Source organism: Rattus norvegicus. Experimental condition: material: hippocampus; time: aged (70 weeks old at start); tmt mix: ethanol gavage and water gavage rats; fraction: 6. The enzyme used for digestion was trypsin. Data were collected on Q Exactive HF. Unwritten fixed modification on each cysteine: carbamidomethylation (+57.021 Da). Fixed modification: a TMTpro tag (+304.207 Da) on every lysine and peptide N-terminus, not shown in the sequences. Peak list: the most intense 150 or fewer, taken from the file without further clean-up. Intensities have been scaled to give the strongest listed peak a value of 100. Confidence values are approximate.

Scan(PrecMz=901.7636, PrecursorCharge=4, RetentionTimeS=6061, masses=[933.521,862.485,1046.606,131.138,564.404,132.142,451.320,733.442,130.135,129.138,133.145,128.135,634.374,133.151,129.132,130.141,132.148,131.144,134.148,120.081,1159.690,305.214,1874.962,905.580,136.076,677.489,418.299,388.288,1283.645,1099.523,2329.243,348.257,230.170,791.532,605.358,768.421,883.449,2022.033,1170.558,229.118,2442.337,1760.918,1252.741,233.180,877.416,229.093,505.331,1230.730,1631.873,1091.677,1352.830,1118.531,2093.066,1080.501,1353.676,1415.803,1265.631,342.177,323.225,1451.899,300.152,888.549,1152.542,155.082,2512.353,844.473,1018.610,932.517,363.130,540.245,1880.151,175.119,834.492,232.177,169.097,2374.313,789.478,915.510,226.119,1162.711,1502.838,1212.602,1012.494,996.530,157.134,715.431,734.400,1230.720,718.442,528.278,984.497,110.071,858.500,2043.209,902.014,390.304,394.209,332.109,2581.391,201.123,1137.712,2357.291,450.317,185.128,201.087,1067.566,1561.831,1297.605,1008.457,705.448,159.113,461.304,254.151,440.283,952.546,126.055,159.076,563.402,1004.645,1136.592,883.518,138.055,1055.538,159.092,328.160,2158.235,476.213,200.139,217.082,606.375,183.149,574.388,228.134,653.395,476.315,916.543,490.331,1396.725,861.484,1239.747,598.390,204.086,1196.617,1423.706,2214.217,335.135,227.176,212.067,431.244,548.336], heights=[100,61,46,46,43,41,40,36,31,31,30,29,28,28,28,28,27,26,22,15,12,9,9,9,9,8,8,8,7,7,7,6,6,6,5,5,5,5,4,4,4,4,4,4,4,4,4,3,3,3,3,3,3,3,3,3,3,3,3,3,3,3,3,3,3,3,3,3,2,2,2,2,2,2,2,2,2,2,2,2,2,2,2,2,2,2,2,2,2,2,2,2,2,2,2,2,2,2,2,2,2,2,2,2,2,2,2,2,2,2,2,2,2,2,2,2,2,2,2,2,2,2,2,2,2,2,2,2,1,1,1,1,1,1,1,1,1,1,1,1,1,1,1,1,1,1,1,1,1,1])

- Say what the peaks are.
  y1 (451.320), y2 (564.404), y3 (677.489), y4 (791.532), y5 (905.580), y6 (1004.645), y7 (1091.677), y8 (1162.711), y12 (1880.151), y13 (2043.209), y14 (2158.235), y16 (2374.313), b1 (418.299), b2 (505.331), b3 (634.374), b4 (733.442), b5 (862.485), b6 (933.521), b7 (1046.606), b8 (1159.690), b9 (1230.730), b12 (1561.831), b15 (2214.217), b16 (2329.243), b17 (2442.337), y5-NH3 (888.549), y16-NH3 (2357.291), b4-H2O (715.431), b5-H2O (844.473), b6-H2O (915.510), a1 (390.304), a3 (606.375), a4 (705.448), a5 (834.492), a7 (1018.610), internal AL-CO (157.134), internal AS (159.076), internal AL (185.128), internal NL-CO (200.139), internal EA (201.087), internal EV-CO (201.123), internal SE (217.082), internal LL (227.176), internal NL (228.134), internal NN (229.093), internal EV (229.118), internal VNN (328.160), internal SED (332.109), internal NNL (342.177), internal GK (490.331), internal KD (548.336), internal GKD (605.358), internal YGK (653.395), internal GKDL (718.442), internal DYGK (768.421), Y immonium (136.076), cleaved tag (305.214), tag reporter (128.135), tag reporter (129.132), tag reporter (129.138), tag reporter (130.135), tag reporter (130.141), tag reporter (131.138), tag reporter (131.144), tag reporter (132.142), tag reporter (132.148), tag reporter (133.145), tag reporter (133.151), tag reporter (134.148)

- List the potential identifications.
  - LSEVEALLASEDYGKDLASVNNLLK	confident, 99%